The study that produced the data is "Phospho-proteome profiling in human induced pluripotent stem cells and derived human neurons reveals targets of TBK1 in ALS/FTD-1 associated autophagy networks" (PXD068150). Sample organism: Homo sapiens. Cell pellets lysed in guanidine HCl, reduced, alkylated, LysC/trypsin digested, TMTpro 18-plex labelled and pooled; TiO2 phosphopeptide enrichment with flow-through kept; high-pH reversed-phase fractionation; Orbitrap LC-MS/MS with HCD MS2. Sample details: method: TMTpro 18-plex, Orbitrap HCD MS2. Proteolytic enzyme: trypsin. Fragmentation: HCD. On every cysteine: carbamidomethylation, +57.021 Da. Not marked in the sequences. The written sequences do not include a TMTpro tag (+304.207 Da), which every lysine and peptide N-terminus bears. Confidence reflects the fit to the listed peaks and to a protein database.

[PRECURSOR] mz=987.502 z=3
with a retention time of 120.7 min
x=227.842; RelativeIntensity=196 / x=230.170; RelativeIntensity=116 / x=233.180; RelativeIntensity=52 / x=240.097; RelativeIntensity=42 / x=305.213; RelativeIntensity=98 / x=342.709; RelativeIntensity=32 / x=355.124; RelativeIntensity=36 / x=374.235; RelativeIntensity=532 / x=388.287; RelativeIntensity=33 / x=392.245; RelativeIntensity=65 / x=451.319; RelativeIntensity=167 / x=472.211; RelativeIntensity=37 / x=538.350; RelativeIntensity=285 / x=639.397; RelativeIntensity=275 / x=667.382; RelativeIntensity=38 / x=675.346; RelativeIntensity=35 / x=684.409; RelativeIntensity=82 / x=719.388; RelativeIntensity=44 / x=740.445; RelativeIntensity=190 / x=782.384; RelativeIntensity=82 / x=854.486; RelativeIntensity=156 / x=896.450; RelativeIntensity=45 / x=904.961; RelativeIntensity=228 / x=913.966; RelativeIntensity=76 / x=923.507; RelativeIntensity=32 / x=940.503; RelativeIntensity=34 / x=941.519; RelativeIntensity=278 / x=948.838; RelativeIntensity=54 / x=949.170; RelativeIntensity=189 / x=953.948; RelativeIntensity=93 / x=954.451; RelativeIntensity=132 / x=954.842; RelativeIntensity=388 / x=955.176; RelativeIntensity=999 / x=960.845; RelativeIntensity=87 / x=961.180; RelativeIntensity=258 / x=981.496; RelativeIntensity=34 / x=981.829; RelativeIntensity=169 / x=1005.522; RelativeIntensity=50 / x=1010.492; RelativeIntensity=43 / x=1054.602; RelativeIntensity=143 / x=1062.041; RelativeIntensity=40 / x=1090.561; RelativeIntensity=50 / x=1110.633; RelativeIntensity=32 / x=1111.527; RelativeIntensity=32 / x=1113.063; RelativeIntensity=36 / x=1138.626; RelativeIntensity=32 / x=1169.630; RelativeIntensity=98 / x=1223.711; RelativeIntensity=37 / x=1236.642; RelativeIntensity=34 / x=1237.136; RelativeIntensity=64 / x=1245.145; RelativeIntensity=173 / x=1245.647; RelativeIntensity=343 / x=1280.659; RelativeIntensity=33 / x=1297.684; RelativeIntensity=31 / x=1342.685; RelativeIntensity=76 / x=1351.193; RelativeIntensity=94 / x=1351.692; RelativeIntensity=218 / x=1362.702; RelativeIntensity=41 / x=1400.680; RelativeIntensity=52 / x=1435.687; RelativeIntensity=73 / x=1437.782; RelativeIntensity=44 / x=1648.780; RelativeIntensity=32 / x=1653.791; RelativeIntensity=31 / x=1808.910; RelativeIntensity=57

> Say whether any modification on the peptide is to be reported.
Yes. To be listed: phosphorylation on S1.

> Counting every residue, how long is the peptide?
Residues: 22.

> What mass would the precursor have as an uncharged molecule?
Using (m/z − 1.00728) × 3, the mass is 2959.484 Da.

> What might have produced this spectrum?
S(+79.97)PGRPTQGALGEQQDLSNTTSK (99%)

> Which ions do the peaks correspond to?
955.176,prec-H3PO4^3 isotope
954.842,prec-H3PO4^3
1245.647,y21^2 isotope
538.350,y2
941.519,y6
639.397,y3
904.961,b15-H3PO4^2
740.445,y4
1245.145,y21^2
981.829,prec-NH3^3
451.319,y1
854.486,y5
1054.602,y7
954.451,b15^2 isotope
305.213,tag ion
1169.630,y8
953.948,b15^2
782.384,b4
684.409,b4-H3PO4
1237.136,y21-NH3^2 isotope
1808.910,b15-H3PO4
1437.782,b12-H3PO4
719.388,b12-H3PO4^2
1010.492,b16^2
1062.041,b18-H3PO4^2
472.211,b1
675.346,b10^2
981.496,prec-H2O^3
1236.642,y21-NH3^2
1280.659,y9-NH3
1138.626,b9-H3PO4
342.709,b4-H3PO4^2
923.507,y6-H2O
1297.684,y9

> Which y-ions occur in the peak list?
y1, y2, y3, y4, y5, y6, y7, y8, y9 and y21.